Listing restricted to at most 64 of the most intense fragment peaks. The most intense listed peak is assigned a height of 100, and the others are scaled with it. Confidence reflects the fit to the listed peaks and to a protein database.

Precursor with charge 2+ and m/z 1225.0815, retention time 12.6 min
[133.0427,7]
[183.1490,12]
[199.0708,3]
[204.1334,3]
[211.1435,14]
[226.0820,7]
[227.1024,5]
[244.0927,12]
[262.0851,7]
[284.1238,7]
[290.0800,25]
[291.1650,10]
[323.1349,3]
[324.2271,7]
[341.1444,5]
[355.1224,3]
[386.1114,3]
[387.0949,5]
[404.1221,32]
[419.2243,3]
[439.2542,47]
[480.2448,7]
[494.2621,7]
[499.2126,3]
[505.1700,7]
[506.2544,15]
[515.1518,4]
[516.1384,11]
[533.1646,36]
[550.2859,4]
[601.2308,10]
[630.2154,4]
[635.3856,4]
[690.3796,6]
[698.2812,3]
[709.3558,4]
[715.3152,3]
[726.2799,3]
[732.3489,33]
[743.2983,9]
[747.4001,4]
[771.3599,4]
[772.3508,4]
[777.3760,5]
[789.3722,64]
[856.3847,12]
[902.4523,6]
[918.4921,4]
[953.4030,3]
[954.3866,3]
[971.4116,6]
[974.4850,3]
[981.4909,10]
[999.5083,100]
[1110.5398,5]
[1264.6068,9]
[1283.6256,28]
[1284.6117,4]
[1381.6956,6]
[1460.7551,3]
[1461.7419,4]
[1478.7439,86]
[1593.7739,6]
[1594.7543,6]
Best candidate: C(+57.02)ENEPLLDPVGPEPLGPESQSGK
Probability correct: 99%
Modifications: carbamidomethylation on C1; Calculated monoisotopic mass: 2448.1479 Da; Precursor error: +0.2 ppm; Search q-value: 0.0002
Assignments: 133.0427 a1+; 183.1490 internal PL-CO; 204.1334 y2+; 211.1435 internal PL; 226.0820 internal EN-H2O; 227.1024 internal EP; 244.0927 internal EN; 262.0851 a2+; 284.1238 internal GPE; 290.0800 b2+; 291.1650 y3+; 323.1349 internal NEP-H2O; 324.2271 internal PLL; 341.1444 internal NEP; 386.1114 b3-H2O+; 387.0949 b3-NH3+; 404.1221 b3+; 419.2243 y4+; 439.2542 internal PLLD; 480.2448 internal PVGPE; 494.2621 internal PEPLG; 505.1700 a4+; 506.2544 y5+; 515.1518 b4-H2O+; 516.1384 b4-NH3+; 533.1646 b4+; 630.2154 b5+; 726.2799 b6-NH3+; 732.3489 y7+; 743.2983 b6+; 771.3599 y8-H2O+; 772.3508 y8-NH3+; 789.3722 y8+; 856.3847 b7+; 902.4523 y9+; 953.4030 b8-H2O+; 954.3866 b8-NH3+; 971.4116 b8+; 981.4909 y10-H2O+; 999.5083 y10+; 1110.5398 y11-H2O+; 1264.6068 y13-H2O+; 1381.6956 y14+; 1478.7439 y15+; 1593.7739 y16+

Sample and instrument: Enzyme: trypsin. The peptides were measured on Orbitrap Fusion Lumos.